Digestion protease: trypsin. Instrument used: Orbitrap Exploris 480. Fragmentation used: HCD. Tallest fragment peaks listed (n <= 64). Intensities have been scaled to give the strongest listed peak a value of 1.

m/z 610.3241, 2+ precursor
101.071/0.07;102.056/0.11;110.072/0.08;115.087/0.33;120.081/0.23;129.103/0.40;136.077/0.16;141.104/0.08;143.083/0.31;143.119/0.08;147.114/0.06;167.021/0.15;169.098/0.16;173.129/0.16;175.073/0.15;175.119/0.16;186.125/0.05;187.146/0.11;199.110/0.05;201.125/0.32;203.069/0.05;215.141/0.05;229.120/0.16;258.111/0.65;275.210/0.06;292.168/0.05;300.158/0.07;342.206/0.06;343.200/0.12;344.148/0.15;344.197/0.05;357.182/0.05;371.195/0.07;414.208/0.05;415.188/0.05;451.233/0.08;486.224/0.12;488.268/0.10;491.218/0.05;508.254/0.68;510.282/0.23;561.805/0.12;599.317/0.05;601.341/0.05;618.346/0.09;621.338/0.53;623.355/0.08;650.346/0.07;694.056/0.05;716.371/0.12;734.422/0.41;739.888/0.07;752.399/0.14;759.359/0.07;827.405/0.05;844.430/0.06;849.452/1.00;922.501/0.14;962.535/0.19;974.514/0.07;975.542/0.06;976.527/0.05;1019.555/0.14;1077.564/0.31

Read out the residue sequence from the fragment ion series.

Since the precursor at m/z 610.3241 has charge 2+, its neutral mass is 1218.634 Da.

y series | from C-terminus | start H2O + H+ (19.018):
y1 175.119: +156.101 = R
y3 451.233: +276.114 = a gap, perhaps E + F
y4 508.254: +57.021 = G
y5 621.338: +113.084 = L/I
y6 734.422: +113.084 = L/I
y7 849.452: +115.030 = D
y8 962.535: +113.083 = L/I
y9 1077.564: +115.029 = D
From the last y ion to the whole peptide (MH+): 142.08 = maybe A + A

Reading the b ions from the N-terminus, with a proton (1.007) as the start:
b2 143.083: +142.076 = maybe A + A
b3 258.111: +115.028 = D
b4 371.195: +113.084 = L/I
b5 486.224: +115.029 = D

These steps get as far as {142.076}DLDLLG{276.114}R, leaving the gaps open. L is written for L/I.

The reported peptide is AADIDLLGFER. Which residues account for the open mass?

142.076: AA, 142.074 by calculation
276.114: FE, 276.111 by calculation
Peptide mass: 1218.624 Da (calculated).

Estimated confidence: 99%
Fragment ions:
102.06 → E immonium
115.09 → a2
120.08 → F immonium
143.08 → b2
175.12 → y1
229.12 → DI internal
258.11 → b3
300.16 → ADI internal
342.21 → IDL internal
343.20 → a4
344.15 → DID internal
371.20 → b4
415.19 → ADID internal
451.23 → y3
486.22 → b5
508.25 → y4
621.34 → y5
734.42 → y6
849.45 → y7
962.54 → y8
1077.56 → y9
Probable co-eluting peptide: SLPAVETFLSR (2+), giving b2 201.13, y5 623.36, y6 752.40, y8 922.50, y9 1019.56